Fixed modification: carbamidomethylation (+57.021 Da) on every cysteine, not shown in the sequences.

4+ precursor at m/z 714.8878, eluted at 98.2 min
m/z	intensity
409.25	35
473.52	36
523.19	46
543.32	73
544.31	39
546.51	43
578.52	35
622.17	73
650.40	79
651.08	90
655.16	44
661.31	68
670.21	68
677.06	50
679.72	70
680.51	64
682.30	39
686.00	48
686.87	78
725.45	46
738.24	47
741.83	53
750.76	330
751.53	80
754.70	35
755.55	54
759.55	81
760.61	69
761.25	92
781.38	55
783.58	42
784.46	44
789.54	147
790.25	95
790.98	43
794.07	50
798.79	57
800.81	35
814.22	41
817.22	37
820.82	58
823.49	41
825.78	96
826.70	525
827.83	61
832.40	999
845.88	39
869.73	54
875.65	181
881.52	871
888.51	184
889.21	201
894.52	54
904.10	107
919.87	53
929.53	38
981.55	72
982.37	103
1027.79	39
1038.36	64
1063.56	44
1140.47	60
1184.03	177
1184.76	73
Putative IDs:
1. NTFQSGFLSVLYSIGSKPLQIWDKK, 99%
PTMs: none
Calculated mass: 2855.5222 Da
Error: -0.0 ppm
Intensity explained: 45%
Cleavages seen: 7 of 24
Protein: Cilia- and flagella-associated protein 20 (CFAP20, Q5ZHP3)
Protein's organism: Gallus gallus
Precursor neutral mass: 2855.522 Da
Identified fragments: 750.76 -> y13 2+, 888.51 -> y15 2+, 981.55 -> y17 2+, 1184.03 -> y21 2+, 789.54 -> y21 3+, 881.52 -> y23 3+, 982.37 -> b9, 904.10 -> b24 3+, 1063.56 -> b10-H2O, 832.40 -> y14 2+ or y22 3+

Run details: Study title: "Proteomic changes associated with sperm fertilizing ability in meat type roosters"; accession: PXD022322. Sample: Gallus gallus. The digest was prepared with trypsin. Run on LTQ Orbitrap Velos. Expect fragment mass errors of up to 0.5 m/z.